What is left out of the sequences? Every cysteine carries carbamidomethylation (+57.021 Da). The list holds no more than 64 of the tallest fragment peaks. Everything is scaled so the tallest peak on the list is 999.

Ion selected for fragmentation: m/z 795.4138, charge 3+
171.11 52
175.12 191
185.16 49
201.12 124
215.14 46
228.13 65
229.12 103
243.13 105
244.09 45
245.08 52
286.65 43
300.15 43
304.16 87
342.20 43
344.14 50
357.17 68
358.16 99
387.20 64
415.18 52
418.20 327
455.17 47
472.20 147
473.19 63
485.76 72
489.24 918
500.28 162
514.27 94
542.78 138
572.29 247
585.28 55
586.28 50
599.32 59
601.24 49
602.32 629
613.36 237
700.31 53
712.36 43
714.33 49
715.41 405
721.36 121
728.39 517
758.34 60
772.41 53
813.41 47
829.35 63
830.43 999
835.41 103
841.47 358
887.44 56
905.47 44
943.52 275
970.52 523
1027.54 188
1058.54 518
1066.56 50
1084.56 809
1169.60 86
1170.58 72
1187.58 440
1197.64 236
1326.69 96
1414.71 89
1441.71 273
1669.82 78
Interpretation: RTEILDLEGGLEDIDLIANER, probability 0.99
Monoisotopic mass: 2383.2231 Da | Precursor mass error: -1.5 ppm | Share of listed intensity explained: 89% | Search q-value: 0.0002
Fragment assignments:
mz,ion
171.11,int(GL)
175.12,y1
201.12,int(LD-CO)
215.14,int(EI-CO)
228.13,int(GGL)
229.12,int(LD)
243.13,int(EI)
244.09,int(NE)
245.08,int(ED)
300.15,int(LEG)
304.16,y2
342.20,int(ILD)
344.14,int(DID)
357.17,int(LEGG)
358.16,int(DLE)
387.20,b3
415.18,int(DLEG)
418.20,y3
473.19,int(EDID)
485.76,b8^2
489.24,y4
500.28,b4
514.27,b9^2
542.78,b10^2
599.32,b11^2
602.32,y5
613.36,b5
712.36,b13-H2O^2
715.41,y6
721.36,b13^2
728.39,b6
813.41,y7-NH3
830.43,y7
835.41,b15^2
841.47,b7
943.52,y8
970.52,b8
1027.54,b9
1058.54,y9
1084.56,b10
1187.58,y10
1197.64,b11
1326.69,b12
1414.71,y13
1441.71,b13
1669.82,b15

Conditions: Peptides were produced with trypsin as the protease. These are HCD spectra acquired on Q Exactive.